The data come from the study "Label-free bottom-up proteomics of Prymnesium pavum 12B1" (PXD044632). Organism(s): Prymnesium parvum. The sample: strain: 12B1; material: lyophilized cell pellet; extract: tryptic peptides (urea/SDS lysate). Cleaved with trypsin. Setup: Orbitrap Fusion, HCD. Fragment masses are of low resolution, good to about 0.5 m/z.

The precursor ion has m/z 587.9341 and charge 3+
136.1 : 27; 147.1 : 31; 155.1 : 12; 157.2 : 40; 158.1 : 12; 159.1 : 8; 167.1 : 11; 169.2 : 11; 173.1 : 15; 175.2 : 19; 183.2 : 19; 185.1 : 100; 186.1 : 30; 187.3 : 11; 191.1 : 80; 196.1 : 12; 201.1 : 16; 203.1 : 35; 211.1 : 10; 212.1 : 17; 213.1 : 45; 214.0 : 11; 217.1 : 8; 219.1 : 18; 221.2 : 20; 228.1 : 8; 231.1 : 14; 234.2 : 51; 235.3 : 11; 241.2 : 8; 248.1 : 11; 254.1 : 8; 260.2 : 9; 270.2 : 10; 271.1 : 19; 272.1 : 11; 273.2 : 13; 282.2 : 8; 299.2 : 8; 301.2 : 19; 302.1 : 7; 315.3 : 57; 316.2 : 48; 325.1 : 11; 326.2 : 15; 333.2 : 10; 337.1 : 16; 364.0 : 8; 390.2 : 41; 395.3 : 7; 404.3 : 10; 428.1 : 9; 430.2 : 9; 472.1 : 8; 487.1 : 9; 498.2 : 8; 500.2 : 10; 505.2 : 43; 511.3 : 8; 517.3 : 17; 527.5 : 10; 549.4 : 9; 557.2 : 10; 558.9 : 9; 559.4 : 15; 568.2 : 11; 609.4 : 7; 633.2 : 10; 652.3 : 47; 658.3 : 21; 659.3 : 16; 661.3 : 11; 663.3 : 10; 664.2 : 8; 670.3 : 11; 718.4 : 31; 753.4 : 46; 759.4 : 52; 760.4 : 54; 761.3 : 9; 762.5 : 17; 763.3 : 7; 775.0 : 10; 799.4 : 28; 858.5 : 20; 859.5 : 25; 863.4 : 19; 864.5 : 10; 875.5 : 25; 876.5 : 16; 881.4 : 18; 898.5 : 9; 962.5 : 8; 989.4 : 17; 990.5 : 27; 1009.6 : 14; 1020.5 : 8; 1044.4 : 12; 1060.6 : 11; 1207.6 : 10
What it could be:
1) AFAQHYYQTFDTNR [99%]
Mods: none; Formula: C80H108N22O24; Theoretical neutral mass: 1760.7907 Da; Precursor mass error: -5.8 ppm; Share of listed intensity explained: 26%; Cleavages seen: 7 of 13; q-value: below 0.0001; Protein: Nuclear transport factor 2 (AB1Y20_000913, A0AB34K9D5); Residues: 14-27; Protein's organism: Prymnesium parvum; Measured neutral mass: 1760.780 Da
Fragment assignments: imm. Y at 136.1, y1-18 at 157.2, y1 at 175.2, a2 at 191.1, b2-18 at 201.1, b2 at 219.1, y2-18 at 271.1, y3 at 390.2, y4 or b8^2 at 505.2, y5 at 652.3, b6 at 718.4, y6 at 753.4, b7-18 or y7-18 at 863.4, b7 or y7 at 881.4, b8 at 1009.6, y8 at 1044.4, y9 at 1207.6